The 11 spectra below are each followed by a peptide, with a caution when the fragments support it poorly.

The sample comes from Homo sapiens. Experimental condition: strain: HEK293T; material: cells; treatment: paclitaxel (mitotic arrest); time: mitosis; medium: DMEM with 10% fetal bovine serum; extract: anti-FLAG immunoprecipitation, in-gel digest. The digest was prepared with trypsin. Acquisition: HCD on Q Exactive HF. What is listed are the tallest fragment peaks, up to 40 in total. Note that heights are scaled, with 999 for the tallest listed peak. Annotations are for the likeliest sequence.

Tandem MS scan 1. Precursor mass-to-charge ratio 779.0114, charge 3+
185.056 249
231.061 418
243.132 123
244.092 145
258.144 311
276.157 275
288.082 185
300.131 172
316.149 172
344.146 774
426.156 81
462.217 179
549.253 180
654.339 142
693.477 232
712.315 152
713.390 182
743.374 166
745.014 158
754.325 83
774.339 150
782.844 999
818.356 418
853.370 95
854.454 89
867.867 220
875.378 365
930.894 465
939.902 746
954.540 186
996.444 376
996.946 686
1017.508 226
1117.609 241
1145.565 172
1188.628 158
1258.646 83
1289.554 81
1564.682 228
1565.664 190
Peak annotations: 276.16 -> y(2) +EK; 462.22 -> y(4) +GE; 549.25 -> y(5) +S; 712.32 -> y(6) +Y; 1564.68 -> y(13); 782.84 -> y(13)^2; 818.36 -> y(14)^2 +A; 875.38 -> y(15)^2 +N; 939.90 -> y(16)^2 +E; 996.44 -> y(17)^2 +I; 231.06 -> b(2) +DD; 344.15 -> b(3) +I; 258.14 -> y(2)-H2O; 774.34 -> y(13)-NH3^2; 930.89 -> y(16)-H2O^2; 754.33 -> b(7)-NH3; 316.15 -> a(3); 243.13 -> IE internal; 244.09 -> EN internal; 996.95 -> y(17)^2 13C
Best hit: DDIIENAPTTH[Carbamidomethyl]TEEYSGEEK
ID confidence: 0.40
Other contenders: DDIIENAPTTHTEE[Carbamidomethyl]YSGEEK [0.15]; DDIIENAPTTHTE[Carbamidomethyl]EYSGEEK [0.15]; none of these [0.30]
The site of the modification is ambiguous.

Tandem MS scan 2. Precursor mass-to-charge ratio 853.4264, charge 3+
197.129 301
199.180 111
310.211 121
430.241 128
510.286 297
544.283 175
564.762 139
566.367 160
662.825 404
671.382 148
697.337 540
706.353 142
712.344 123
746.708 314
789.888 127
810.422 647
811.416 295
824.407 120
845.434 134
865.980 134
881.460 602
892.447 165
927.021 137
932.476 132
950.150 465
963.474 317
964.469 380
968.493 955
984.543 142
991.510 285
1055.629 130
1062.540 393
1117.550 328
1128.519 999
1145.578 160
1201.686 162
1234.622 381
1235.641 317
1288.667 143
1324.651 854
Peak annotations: 430.24 -> y(4); 544.28 -> y(5) +N; 697.34 -> y(6) +H[Oxidation]; 810.42 -> y(7) +I; 881.46 -> y(8) +A; 968.49 -> y(9) +S; 1128.52 -> y(10) +C[Carbamidomethyl]; 564.76 -> y(10)^2; 1324.65 -> y(12) +PV; 662.83 -> y(12)^2; 706.35 -> b(5); 963.47 -> b(7) +WA; 1062.54 -> b(8) +V; 1234.62 -> b(10) +TA; 789.89 -> y(15)-NH3^2; 1145.58 -> b(9)-H2O; 197.13 -> PV internal; 964.47 -> b(7) 13C
Best hit: KVWYEWAVTAPVC[Carbamidomethyl]SAIH[Oxidation]NPTGR
ID confidence: 0.90

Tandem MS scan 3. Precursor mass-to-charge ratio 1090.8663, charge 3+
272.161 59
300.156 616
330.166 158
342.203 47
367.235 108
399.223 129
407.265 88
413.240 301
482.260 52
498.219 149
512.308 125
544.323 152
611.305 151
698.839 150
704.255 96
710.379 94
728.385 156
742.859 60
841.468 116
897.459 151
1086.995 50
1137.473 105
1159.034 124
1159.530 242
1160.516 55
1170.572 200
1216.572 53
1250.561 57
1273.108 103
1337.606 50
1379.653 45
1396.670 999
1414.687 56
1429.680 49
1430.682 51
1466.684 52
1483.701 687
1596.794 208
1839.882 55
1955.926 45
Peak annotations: 407.27 -> y(3) +FLK; 544.32 -> y(4) +H; 897.46 -> y(8); 1170.57 -> y(10) +C[Carbamidomethyl]L; 1396.67 -> y(12) +PE; 698.84 -> y(12)^2; 1483.70 -> y(13) +S; 1596.79 -> y(14) +L; 1839.88 -> y(16) +NE; 1087.00 -> y(19)^2 +FAD; 1159.03 -> y(21)^2 +GS; 1429.68 -> y(26)^2; 300.16 -> b(3) +ADI; 413.24 -> b(4) +I; 512.31 -> b(5) +V; 728.39 -> b(7) +SE; 841.47 -> b(8) +L; 1379.65 -> y(12)-NH3; 1466.68 -> y(13)-NH3; 710.38 -> b(7)-H2O; 272.16 -> a(3); 330.17 -> SEL internal; 342.20 -> DII internal; 1159.53 -> y(21)^2 13C
Best hit: ADIIVSELLGSFADNELSPEC[Carbamidomethyl]LD[Dehydrated]GAQHFLK
ID confidence: 0.85
Other contenders: none of these [0.15]

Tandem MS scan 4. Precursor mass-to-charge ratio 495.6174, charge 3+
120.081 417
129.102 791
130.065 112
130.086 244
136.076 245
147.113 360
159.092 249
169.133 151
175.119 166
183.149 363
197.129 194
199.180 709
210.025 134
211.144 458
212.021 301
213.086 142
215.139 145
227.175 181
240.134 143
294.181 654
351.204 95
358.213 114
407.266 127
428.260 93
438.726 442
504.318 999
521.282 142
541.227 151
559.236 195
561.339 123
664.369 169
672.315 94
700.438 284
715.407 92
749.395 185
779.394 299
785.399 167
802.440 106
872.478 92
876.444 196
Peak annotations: 147.11 -> y(1) +K; 294.18 -> y(2) +F; 407.27 -> y(3) +L; 504.32 -> y(4) +P; 700.44 -> y(6) +PV; 227.18 -> b(2) +LL; 785.40 -> b(6); 129.10 -> y(1)-H2O; 130.09 -> y(1)-NH3; 199.18 -> a(2); 169.13 -> PV-CO internal; 183.15 -> PL-CO internal; 197.13 -> PV internal; 211.14 -> PL internal; 358.21 -> PLF internal; 559.24 -> EEKD[Carbamidomethyl] internal; 120.08 -> imm(F)
Best hit: LLEEKD[Carbamidomethyl]PVPLFK
ID confidence: 0.45
Other contenders: LLEEK[Carbamidomethyl]DPVPLFK [0.10]; LLE[Carbamidomethyl]EKDPVPLFK [0.05]; LLEE[Carbamidomethyl]KDPVPLFK [0.05]; none of these [0.35]
The site of the modification is ambiguous.

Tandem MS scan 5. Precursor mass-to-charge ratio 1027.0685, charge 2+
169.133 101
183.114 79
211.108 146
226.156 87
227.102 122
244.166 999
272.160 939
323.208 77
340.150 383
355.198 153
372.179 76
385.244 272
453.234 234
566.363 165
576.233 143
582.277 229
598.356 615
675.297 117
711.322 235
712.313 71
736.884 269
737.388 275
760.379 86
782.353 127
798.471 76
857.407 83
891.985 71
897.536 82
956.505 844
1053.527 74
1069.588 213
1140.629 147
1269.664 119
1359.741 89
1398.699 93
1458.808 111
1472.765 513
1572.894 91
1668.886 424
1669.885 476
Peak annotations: 244.17 -> y(2) +PK; 598.36 -> y(5) +PEK; 798.47 -> y(7) +SI; 897.54 -> y(8) +V; 1472.77 -> y(13); 736.88 -> y(13)^2; 1668.89 -> y(15) +PV; 272.16 -> b(2) +[Carbamidomethyl]-TL; 385.24 -> b(3) +L; 226.16 -> y(2)-H2O; 227.10 -> PE internal; 355.20 -> PEK internal; 576.23 -> PSFED internal; 675.30 -> PSFEDV internal; 737.39 -> y(13)^2 13C; 1669.89 -> y(15) 13C
Best hit: [Carbamidomethyl]-TLLPVPSFEDVSIPEKPK
ID confidence: 0.30
Other contenders: none of these [0.70]

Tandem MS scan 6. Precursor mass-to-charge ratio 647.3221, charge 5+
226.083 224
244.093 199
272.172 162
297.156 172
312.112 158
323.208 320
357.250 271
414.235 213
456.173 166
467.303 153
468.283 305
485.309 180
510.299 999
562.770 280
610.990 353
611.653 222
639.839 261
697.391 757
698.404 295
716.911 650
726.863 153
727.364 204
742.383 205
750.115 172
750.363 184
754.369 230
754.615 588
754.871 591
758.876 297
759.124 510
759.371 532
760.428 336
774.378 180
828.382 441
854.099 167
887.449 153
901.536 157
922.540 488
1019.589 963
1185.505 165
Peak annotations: 357.25 -> y(3) +PLK; 485.31 -> y(4) +Q; 697.39 -> y(6) +PD; 922.54 -> y(8) +PK; 1019.59 -> y(9) +P; 510.30 -> y(9)^2; 716.91 -> y(13)^2; 760.43 -> y(14)^2 +S; 887.45 -> y(23)^3; 468.28 -> y(4)-NH3; 323.21 -> KPP internal; 414.24 -> PTSK internal
Best hit: SLENETLNKEED[Methyl]C[Carbamidomethyl]HSPTSKPPKPDQPLK
ID confidence: 0.10
Other contenders: SLE[Methyl]NETLNKEEDC[Carbamidomethyl]HSPTSKPPKPDQPLK [0.05]; SLENETLNKEE[Methyl]DC[Carbamidomethyl]HSPTSKPPKPDQPLK [0.05]; SLENE[Methyl]TLNKEEDC[Carbamidomethyl]HSPTSKPPKPDQPLK [0.05]; none of these [0.75]
The site of the modification is ambiguous.

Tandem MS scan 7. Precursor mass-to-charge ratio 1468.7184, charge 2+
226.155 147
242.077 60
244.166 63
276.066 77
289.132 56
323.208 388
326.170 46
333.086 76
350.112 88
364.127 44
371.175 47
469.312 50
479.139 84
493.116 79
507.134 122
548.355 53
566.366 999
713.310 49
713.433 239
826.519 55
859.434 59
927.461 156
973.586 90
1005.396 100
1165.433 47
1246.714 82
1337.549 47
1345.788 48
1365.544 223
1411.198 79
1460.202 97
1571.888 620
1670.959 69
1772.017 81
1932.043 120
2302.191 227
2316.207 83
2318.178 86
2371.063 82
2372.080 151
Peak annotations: 244.17 -> y(2) +PK; 469.31 -> y(4) +PK; 566.37 -> y(5) +P; 713.43 -> y(6) +F; 826.52 -> y(7) +I; 973.59 -> y(8) +F; 1246.71 -> y(11) +SSV; 1345.79 -> y(12) +V; 1571.89 -> y(14) +PE; 1670.96 -> y(15) +V; 1772.02 -> y(16) +T; 1932.04 -> y(17) +C[Carbamidomethyl]; 2302.19 -> y(20) +PC[Carbamidomethyl]I; 1411.20 -> y(24)^2; 276.07 -> b(2) +DC[Carbamidomethyl]; 333.09 -> b(3) +G; 507.13 -> b(4) +C[Propionamide]; 1005.40 -> b(8); 1165.43 -> b(9) +C[Carbamidomethyl]; 1365.54 -> b(11) +TV; 2371.06 -> b(20); 226.16 -> y(2)-H2O; 479.14 -> a(4); 1337.55 -> a(11); 1460.20 -> precursor-NH3^2; 323.21 -> PPK internal; 326.17 -> VPE internal; 371.18 -> PC[Carbamidomethyl]I internal; 2372.08 -> b(20) 13C
Best hit: DC[Carbamidomethyl]GC[Propionamide]KPC[Carbamidomethyl]IC[Carbamidomethyl]TVPEVSSVFIFPPKPK
ID confidence: 0.90

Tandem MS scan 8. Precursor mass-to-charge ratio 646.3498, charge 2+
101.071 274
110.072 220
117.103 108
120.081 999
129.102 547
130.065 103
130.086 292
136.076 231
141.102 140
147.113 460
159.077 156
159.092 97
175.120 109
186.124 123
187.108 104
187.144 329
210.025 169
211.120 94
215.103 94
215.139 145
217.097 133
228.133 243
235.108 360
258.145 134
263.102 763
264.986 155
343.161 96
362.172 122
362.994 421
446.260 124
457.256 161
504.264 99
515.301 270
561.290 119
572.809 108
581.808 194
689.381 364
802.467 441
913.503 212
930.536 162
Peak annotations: 147.11 -> y(1) +K; 504.26 -> y(4) +DLE; 689.38 -> y(5) +K[Carbamidomethyl]; 802.47 -> y(6) +L; 930.54 -> y(7) +Q; 515.30 -> y(8)^2 +V; 572.81 -> y(9)^2 +D; 263.10 -> b(2) +FD; 362.17 -> b(3) +V; 129.10 -> y(1)-H2O; 130.09 -> y(1)-NH3; 258.15 -> y(2)-H2O; 913.50 -> y(7)-NH3; 457.26 -> y(7)-NH3^2; 235.11 -> a(2); 187.11 -> DV-CO internal; 215.10 -> DV internal; 228.13 -> VQ internal; 343.16 -> DVQ internal; 101.07 -> imm(Q); 120.08 -> imm(F)
Best hit: FDVQLK[Carbamidomethyl]DLEK
ID confidence: 0.30
Other contenders: FDVQLKDLE[Carbamidomethyl]K [0.25]; FDVQLKD[Carbamidomethyl]LEK [0.15]; none of these [0.30]
The site of the modification is ambiguous.

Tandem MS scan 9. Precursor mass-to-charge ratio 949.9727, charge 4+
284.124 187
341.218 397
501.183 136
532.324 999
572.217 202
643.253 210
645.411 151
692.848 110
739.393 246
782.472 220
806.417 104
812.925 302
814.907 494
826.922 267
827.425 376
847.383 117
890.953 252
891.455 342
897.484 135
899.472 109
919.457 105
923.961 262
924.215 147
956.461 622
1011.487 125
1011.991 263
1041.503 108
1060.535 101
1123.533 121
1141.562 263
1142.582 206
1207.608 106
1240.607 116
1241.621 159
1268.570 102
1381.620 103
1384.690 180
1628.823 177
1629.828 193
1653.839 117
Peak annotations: 532.32 -> y(4); 645.41 -> y(5) +I; 782.47 -> y(6) +H; 897.48 -> y(7) +D; 1141.56 -> y(9) +ED; 1384.69 -> y(12) +GSV; 692.85 -> y(12)^2; 1628.82 -> y(14) +PF; 814.91 -> y(14)^2; 956.46 -> y(17)^2 +PGE; 341.22 -> b(3) +LNL; 1011.49 -> b(17)-H2O^2; 1011.99 -> b(17)-NH3^2; 284.12 -> PGE internal; 1629.83 -> y(14) 13C
Best hit: LNLLQSH[Carbamidomethyl]PQEVMYFQPGEPFGSVEDDHIPFLR
ID confidence: 0.15
Other contenders: LNLLQSHPQEVM[Carbamidomethyl]YFQPGEPFGSVEDDHIPFLR [0.10]; LNLLQSHPQE[Carbamidomethyl]VMYFQPGEPFGSVEDDHIPFLR [0.05]; none of these [0.70]
The site of the modification is ambiguous.

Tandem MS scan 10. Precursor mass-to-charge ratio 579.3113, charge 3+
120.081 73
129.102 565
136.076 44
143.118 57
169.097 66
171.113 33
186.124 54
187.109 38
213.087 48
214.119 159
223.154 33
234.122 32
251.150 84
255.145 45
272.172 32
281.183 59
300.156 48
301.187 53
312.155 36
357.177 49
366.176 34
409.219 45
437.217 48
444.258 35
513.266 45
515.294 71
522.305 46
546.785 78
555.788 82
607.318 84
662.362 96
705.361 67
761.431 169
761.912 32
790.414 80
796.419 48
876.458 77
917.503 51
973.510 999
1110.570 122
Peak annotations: 272.17 -> y(2) +PR; 444.26 -> y(4) +TA; 515.29 -> y(5) +A; 662.36 -> y(6) +F; 761.43 -> y(7) +V; 876.46 -> y(8) +D; 973.51 -> y(9) +P; 1110.57 -> y(10) +H; 555.79 -> y(10)^2; 705.36 -> y(13)^2 +ADL; 761.91 -> y(14)^2 +L; 790.41 -> y(15)^2 +G; 214.12 -> b(2) +[Carbamidomethyl]-VG; 513.27 -> b(5) +LAD; 255.15 -> y(2)-NH3; 546.79 -> y(10)-H2O^2; 129.10 -> a(1); 186.12 -> a(2); 143.12 -> GL-CO internal; 169.10 -> AP internal; 171.11 -> GL internal; 213.09 -> PD internal; 223.15 -> LH-CO internal; 251.15 -> LH internal; 300.16 -> LAD internal; 312.16 -> PDV internal; 357.18 -> GLAD internal; 366.18 -> DLH internal; 437.22 -> ADLH internal; 120.08 -> imm(F)
Best hit: [Carbamidomethyl]-VGLADLHPDVFATAPR
ID confidence: 0.85
Other contenders: none of these [0.15]

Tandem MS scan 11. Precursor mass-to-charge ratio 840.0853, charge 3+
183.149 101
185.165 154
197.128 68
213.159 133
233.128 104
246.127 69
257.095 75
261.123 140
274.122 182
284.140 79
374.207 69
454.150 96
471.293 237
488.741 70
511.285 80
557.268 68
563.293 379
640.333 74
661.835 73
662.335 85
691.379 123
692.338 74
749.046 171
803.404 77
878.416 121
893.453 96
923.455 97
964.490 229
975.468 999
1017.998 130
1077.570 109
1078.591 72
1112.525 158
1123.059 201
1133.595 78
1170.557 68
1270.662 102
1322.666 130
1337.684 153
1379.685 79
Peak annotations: 563.29 -> y(5); 692.34 -> y(6) +E; 878.42 -> y(7) +W; 975.47 -> y(8) +P; 1112.53 -> y(9) +H; 1322.67 -> y(11) +PI; 661.84 -> y(11)^2; 803.40 -> y(13)^2 +PW; 1018.00 -> y(16)^2 +K[Carbamidomethyl]DE; 1123.06 -> y(18)^2 +PL; 749.05 -> y(18)^3; 274.12 -> b(2) +LC[Carbamidomethyl]; 246.13 -> a(2); 284.14 -> PW internal; 511.29 -> PLK[Carbamidomethyl]D internal; 640.33 -> PLK[Carbamidomethyl]DE internal; 662.34 -> y(11)^2 13C
Best hit: LC[Carbamidomethyl]PLK[Carbamidomethyl]DEPWPIHPWEPGSFR
ID confidence: 0.20
Other contenders: LC[Carbamidomethyl]PLKDE[Carbamidomethyl]PWPIHPWEPGSFR [0.10]; LC[Carbamidomethyl]PLKD[Carbamidomethyl]EPWPIHPWEPGSFR [0.10]; none of these [0.60]
The site of the modification is ambiguous.